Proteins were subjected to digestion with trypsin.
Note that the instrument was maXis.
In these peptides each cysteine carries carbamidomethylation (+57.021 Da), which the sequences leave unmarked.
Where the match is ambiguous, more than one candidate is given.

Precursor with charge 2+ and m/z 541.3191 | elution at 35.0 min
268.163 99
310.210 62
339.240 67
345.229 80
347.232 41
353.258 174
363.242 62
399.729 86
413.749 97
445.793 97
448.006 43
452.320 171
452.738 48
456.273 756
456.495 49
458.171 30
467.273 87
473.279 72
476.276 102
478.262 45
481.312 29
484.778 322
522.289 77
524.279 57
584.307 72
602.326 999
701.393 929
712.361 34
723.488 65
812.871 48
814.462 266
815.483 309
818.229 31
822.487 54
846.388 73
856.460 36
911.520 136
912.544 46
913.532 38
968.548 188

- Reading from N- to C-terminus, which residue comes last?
  Leucine or isoleucine (L/I)

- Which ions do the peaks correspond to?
  345.23 = y3 | 473.28 = y4 | 602.33 = y5 | 701.39 = y6 | 814.46 = y7 | 911.52 = y8 | 456.27 = y8^2 | 968.55 = y9 | 484.78 = y9^2 | 268.16 = b3 | 584.31 = y5-H2O | 476.28 = y9-NH3^2 | 363.24 = b4-H2O | 310.21 = int. PLV

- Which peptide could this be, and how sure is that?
  LGPLVEQGRL (secure)

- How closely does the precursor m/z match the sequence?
  The calculated m/z equals 541.3218; accordingly, the error equals -5.1 ppm.

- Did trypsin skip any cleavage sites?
  Yes, 1: after R9.

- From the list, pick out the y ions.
  y3, y4, y5, y6, y7, y8 and y9.